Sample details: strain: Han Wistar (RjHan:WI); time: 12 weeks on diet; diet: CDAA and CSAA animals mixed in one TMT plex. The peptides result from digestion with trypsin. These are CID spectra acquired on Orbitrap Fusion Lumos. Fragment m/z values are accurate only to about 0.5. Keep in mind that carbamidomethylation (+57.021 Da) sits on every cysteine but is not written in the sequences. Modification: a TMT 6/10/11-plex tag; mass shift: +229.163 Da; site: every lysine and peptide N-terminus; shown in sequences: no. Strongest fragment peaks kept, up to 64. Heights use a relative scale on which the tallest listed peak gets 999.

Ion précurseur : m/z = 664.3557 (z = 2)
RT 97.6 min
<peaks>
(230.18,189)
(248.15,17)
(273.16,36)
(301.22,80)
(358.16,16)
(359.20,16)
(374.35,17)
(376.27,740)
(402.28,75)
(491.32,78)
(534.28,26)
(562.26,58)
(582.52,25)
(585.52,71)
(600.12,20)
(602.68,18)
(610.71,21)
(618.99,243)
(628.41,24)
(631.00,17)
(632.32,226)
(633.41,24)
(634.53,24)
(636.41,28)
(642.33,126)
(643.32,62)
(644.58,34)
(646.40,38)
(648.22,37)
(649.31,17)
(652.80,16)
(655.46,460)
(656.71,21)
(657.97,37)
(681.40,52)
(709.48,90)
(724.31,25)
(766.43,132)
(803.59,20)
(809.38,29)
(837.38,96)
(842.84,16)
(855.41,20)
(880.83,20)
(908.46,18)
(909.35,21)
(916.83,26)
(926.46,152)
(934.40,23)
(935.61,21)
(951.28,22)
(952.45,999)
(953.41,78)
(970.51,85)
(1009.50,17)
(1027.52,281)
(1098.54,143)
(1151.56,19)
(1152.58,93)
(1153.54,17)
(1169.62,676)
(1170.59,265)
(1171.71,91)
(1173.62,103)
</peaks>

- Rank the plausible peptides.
  ATCFQDK
P(correct): 0.99
Also possible: none in contention

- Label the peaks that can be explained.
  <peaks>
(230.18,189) [unassigned]
(248.15,17) [unassigned]
(273.16,36) [a1]
(301.22,80) [b1]
(358.16,16) [unassigned]
(359.20,16) [unassigned]
(374.35,17) [unassigned]
(376.27,740) [y1]
(402.28,75) [b2]
(491.32,78) [y2]
(534.28,26) [a3]
(562.26,58) [b3]
(582.52,25) [unassigned]
(585.52,71) [unassigned]
(600.12,20) [unassigned]
(602.68,18) [unassigned]
(610.71,21) [unassigned]
(618.99,243) [unassigned]
(628.41,24) [unassigned]
(631.00,17) [unassigned]
(632.32,226) [unassigned]
(633.41,24) [unassigned]
(634.53,24) [unassigned]
(636.41,28) [unassigned]
(642.33,126) [unassigned]
(643.32,62) [unassigned]
(644.58,34) [unassigned]
(646.40,38) [unassigned]
(648.22,37) [unassigned]
(649.31,17) [unassigned]
(652.80,16) [unassigned]
(655.46,460) [precursor-H2O++]
(656.71,21) [unassigned]
(657.97,37) [unassigned]
(681.40,52) [a4]
(709.48,90) [b4]
(724.31,25) [unassigned]
(766.43,132) [y4]
(803.59,20) [unassigned]
(809.38,29) [unassigned]
(837.38,96) [b5]
(842.84,16) [unassigned]
(855.41,20) [unassigned]
(880.83,20) [unassigned]
(908.46,18) [y5-H2O]
(909.35,21) [y5-NH3]
(916.83,26) [unassigned]
(926.46,152) [y5]
(934.40,23) [b6-H2O]
(935.61,21) [unassigned]
(951.28,22) [unassigned]
(952.45,999) [b6]
(953.41,78) [b6 M+1]
(970.51,85) [unassigned]
(1009.50,17) [y6-H2O]
(1027.52,281) [y6]
(1098.54,143) [unassigned]
(1151.56,19) [unassigned]
(1152.58,93) [unassigned]
(1153.54,17) [unassigned]
(1169.62,676) [unassigned]
(1170.59,265) [unassigned]
(1171.71,91) [unassigned]
(1173.62,103) [unassigned]
</peaks>